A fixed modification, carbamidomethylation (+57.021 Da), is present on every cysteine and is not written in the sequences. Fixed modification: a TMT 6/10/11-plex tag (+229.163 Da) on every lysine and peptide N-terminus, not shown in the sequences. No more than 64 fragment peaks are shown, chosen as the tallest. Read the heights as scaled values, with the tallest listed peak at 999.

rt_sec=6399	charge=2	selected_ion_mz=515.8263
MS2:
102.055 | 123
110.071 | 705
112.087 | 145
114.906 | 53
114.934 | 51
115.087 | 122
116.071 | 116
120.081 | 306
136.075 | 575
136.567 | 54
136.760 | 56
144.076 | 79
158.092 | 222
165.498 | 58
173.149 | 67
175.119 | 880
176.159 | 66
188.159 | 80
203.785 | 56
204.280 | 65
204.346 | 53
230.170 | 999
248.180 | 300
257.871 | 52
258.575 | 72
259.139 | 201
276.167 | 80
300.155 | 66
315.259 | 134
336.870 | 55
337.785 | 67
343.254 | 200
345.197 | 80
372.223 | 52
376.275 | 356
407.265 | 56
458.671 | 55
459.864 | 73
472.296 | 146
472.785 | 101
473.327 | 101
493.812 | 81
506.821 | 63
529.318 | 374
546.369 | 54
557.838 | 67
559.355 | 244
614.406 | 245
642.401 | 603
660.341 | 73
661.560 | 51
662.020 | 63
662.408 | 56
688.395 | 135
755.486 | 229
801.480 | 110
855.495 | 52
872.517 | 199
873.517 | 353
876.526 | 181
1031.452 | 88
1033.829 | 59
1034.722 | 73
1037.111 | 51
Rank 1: LEGLLTR (75%); alternatively LEGIITR (10%); alternatively IEGILTR (10%)
These differ only by I and L, which have the same mass.
Ion assignments, assuming the first:
ion	m/z
y1 +R	175.12
y2 +T	276.17
y5 +GLL	559.36
y6 +E	688.40
b1 +L	343.25
b2 +E	472.30
b3 +G	529.32
b4 +L	642.40
b5 +L	755.49
y1-NH3	158.09
y2-NH3	259.14
y3-NH3	372.22
a1	315.26
a4	614.41
prec-H2O++	506.82
int(EGL)	300.16
imm E	102.06
imm R-NH3	112.09
cleaved tag	230.17

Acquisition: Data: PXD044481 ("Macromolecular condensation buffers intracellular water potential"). Sample: Mus musculus. Sample details: material: primary lung fibroblasts; tmt channels: control, hypoosmotic, hyperosmotic, low temperature, high temperature (duplicates) mixed in one run. The enzyme used for digestion was trypsin. Run on Q Exactive, fragmented with HCD.